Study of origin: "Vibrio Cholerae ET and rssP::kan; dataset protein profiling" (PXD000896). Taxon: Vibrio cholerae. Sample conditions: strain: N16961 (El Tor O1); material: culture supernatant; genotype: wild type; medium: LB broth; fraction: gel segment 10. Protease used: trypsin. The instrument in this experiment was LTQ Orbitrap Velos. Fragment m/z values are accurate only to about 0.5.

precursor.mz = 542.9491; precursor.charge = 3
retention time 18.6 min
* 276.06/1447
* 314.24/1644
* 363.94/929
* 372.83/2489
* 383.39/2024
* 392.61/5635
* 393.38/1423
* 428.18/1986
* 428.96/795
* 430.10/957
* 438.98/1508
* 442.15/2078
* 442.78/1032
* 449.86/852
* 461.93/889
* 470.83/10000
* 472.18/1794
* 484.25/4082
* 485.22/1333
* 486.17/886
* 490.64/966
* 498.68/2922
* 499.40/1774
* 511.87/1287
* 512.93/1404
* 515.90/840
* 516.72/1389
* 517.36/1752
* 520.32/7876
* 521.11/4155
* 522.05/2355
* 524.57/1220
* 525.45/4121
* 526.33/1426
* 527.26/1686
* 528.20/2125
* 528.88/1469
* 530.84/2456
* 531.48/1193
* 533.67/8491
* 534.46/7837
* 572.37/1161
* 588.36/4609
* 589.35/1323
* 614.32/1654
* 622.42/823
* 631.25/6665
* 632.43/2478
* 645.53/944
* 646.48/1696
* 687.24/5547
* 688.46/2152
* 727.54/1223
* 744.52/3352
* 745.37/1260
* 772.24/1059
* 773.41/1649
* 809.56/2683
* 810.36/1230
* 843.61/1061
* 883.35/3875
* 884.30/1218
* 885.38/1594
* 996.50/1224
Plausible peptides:
- NRDSDVPVIFTHAR (near certain, 99%)
Modifications: none
Monoisotopic mass: 1625.8274 Da
Explained intensity: 47%
Backbone bonds with an ion: 7 of 13
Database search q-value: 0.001
Explained peaks: {"372.83": "y6(2+)", "383.39": "y3", "392.61": "b7(2+)", "442.15": "b8(2+)", "470.83": "y8(2+)", "484.25": "y4", "485.22": "y4 isotope", "498.68": "b9(2+)", "520.32": "y9(2+)", "572.37": "b10(2+)", "588.36": "b5", "589.35": "b5 isotope", "631.25": "y5", "632.43": "y5 isotope", "687.24": "b6", "744.52": "y6", "745.37": "y6 isotope", "843.61": "y7", "883.35": "b8", "884.30": "b8 isotope", "996.50": "b9"}